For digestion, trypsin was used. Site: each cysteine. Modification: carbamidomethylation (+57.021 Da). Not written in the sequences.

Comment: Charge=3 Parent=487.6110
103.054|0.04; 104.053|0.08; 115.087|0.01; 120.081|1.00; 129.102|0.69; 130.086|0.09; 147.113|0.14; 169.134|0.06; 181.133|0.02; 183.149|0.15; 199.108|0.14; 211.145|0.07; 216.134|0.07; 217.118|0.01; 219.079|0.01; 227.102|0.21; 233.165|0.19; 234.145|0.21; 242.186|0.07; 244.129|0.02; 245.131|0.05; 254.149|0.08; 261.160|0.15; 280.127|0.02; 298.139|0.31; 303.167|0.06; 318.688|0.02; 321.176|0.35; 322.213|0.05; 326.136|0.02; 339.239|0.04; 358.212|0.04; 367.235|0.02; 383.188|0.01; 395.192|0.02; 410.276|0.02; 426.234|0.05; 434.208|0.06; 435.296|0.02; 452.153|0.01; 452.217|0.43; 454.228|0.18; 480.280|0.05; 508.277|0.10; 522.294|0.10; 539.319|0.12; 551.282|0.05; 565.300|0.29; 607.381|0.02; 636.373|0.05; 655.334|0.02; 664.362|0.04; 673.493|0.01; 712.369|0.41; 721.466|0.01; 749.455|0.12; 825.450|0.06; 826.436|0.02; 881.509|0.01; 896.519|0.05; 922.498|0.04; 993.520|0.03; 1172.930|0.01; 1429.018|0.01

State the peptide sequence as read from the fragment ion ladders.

Precursor m/z = 487.6110, charge = 3+, neutral mass = 1459.811 Da.

y series (read from the C-terminus; start 19.018, water plus a proton):
y1 147.113: +128.095 = K
y2 234.145: +87.032 = S
y3 321.176: +87.031 = S
y4 452.217: +131.041 = M
y5 565.300: +113.083 = L/I
y6 712.369: +147.069 = F
y7 825.450: +113.081 = L/I
y8 922.498: +97.048 = P
Intact peptide (MH+) less the final y ion: 538.32 = residues left unassigned

With a proton (1.007) as the starting point, the b ladder from the N-terminus reads:
b2 242.186: +241.179 = tentatively K + L/I, order unknown
b3 339.239: +97.053 = P
b5 539.319: +200.080 = tentatively A + E, order unknown
b6 636.373: +97.054 = P
b7 749.455: +113.082 = L/I
b8 896.519: +147.064 = F

Result: [gap 241.179]P[gap 200.080]PLFLMSSK, incomplete where a mass is shown. Any L could be I.

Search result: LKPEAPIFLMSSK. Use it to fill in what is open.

LK accounts for the 241.179 gap (calc. 241.179).
EA accounts for the 200.080 gap (calc. 200.080).
Calculated mass 1459.811 Da; observed 1459.811 Da.

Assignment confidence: 98%
Assignments:
imm. F	120.081
y1-H2O	129.102
y4	452.217
y6	712.369
y3	321.176
int. PEA	298.139
y5	565.300
int. PE	227.102
y2	234.145
int. PI-CO	183.149
b5-H2O++	261.160
y1	147.113
int. PE-CO	199.108
b7	749.455
b5	539.319
int. PEAPI	508.277
b5-NH3	522.294
y1-NH3	130.086
imm. M	104.053
int. PI	211.145
b2	242.186
y2-H2O	216.134
y7	825.450
y3-H2O	303.167
y4-H2O	434.208
int. KPEA	426.234
b6	636.373
int. LM	245.131
b3-NH3	322.213
b8	896.519
b3	339.239
int. PIF	358.212
y8	922.498
b6++	318.688
int. PEAP	395.192
int. PEA-H2O	280.127
int. MS	219.079
y2-NH3	217.118